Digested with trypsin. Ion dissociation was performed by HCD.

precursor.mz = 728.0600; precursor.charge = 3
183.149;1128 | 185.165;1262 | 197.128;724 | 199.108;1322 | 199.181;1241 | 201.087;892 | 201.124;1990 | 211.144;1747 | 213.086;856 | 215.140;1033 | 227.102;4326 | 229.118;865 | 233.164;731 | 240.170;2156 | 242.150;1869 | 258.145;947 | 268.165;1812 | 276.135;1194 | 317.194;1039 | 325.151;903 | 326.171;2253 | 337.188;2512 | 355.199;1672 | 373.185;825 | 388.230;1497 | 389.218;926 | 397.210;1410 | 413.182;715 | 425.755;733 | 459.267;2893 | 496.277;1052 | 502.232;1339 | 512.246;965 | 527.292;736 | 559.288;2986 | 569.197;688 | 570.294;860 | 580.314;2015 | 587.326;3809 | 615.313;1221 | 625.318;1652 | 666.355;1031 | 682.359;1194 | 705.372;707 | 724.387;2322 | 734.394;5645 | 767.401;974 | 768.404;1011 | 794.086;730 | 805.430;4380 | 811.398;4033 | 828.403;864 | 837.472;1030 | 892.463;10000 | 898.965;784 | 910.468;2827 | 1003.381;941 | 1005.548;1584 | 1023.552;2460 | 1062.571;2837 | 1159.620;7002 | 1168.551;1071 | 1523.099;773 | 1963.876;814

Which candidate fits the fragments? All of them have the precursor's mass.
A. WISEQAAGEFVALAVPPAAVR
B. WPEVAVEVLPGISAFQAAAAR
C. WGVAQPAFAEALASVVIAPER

Answer: B
Matching b and y ions: 0 for A, 17 for B and 0 for C.

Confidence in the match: secure
Fragment matches: internal LP-CO at 183.149; internal PE-CO at 199.108; internal IS at 201.124; internal LP at 211.144; internal PE at 227.102; internal EV at 229.118; internal GIS at 258.145; internal LPG at 268.165; internal FQ at 276.135; y3 at 317.194; internal PEV at 326.171; internal PGIS at 355.199; y4 at 388.230; internal PEVA at 397.210; b3 at 413.182; y5 at 459.267; internal PEVAV at 496.277; b4 at 512.246; y6-NH3 at 570.294; y12^2+ at 580.314; y6 at 587.326; internal PEVAVE at 625.318; b6 at 682.359; y7 at 734.394; y8 at 805.430; b7 at 811.398; y9 at 892.463; b8 at 910.468; y10 at 1005.548; b9 at 1023.552; y11 at 1062.571; y12 at 1159.620